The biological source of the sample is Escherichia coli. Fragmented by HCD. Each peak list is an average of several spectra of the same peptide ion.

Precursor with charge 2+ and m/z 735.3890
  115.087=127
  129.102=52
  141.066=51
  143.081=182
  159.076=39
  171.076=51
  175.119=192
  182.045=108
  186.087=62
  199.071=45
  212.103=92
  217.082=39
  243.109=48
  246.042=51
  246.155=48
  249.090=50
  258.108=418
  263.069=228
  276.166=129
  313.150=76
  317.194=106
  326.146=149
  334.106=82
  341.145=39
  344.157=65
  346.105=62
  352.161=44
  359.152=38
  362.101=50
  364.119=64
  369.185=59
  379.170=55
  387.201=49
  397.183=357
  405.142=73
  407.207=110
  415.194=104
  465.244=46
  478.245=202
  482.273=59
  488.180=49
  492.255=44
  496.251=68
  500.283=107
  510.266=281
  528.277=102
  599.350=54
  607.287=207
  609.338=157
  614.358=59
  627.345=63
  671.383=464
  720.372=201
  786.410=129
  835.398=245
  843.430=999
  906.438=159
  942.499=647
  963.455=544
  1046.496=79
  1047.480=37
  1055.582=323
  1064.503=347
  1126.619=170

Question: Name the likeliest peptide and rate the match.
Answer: {"GGAGTALVGDGPTVAAR": "high"}

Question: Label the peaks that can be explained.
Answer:
843.430 → y9
942.499 → y10
671.383 → y7
397.183 → b6-H2O
1055.582 → y11
510.266 → b7-H2O
175.119 → y1
143.081 → internal AA
1126.619 → y12
609.338 → b8-H2O
326.146 → b5-H2O
786.410 → y8
115.087 → internal AA-CO
500.283 → y5-NH3
317.194 → y3
415.194 → b6
528.277 → b7
344.157 → b5
627.345 → b8
186.087 → b3
614.358 → y6
599.350 → a8
141.066 → internal GT-H2O
387.201 → a6
243.109 → b4
246.155 → y2
159.076 → internal GT

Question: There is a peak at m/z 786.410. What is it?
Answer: m/z 786.410 corresponds to y8, i.e. the last 8 residues (DGPTVAAR), charge 1+.

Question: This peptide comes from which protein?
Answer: Alkanesulfonate monooxygenase (ssuD, P80645), residues 299 to 315.